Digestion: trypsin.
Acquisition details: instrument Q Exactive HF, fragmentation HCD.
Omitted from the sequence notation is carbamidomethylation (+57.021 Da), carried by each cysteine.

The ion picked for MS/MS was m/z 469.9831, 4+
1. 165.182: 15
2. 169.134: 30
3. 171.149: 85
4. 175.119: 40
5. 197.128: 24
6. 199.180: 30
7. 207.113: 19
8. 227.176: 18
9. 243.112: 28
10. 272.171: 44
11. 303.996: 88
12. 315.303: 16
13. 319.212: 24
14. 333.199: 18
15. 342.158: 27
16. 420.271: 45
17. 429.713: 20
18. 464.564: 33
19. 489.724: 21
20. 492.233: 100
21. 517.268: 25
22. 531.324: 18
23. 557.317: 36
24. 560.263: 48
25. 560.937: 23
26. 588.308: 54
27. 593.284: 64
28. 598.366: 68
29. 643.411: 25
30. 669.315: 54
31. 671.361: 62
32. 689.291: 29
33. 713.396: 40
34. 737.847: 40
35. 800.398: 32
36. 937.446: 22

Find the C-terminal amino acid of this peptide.
R = arginine.

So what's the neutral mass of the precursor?
It is 1875.903 Da, since (m/z − 1.00728) × 4 gives that value.

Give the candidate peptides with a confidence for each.
VVGFHGDVEHENWVPR 0.99

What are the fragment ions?
169.13 (internal VP-CO), 171.15 (a2), 175.12 (y1), 197.13 (internal VP), 272.17 (y2), 342.16 (internal GFH), 492.23 (y12^3), 557.32 (y4), 560.26 (y14^3), 593.28 (y15^3), 669.32 (y11^2), 671.36 (y5), 737.85 (y12^2), 800.40 (y6)

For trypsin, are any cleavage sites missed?
The peptide contains none.

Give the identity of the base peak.
Ion: y12^3. m/z: 492.233. Corresponds to the last 12 residues (HGDVEHENWVPR), charge 3+.

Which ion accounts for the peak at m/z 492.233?
The ion y12^3 gives the peak at m/z 492.233; it corresponds to the last 12 residues (HGDVEHENWVPR), charge 3+.

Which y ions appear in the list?
y1, y2, y4, y5, y6, y11, y12, y14 and y15.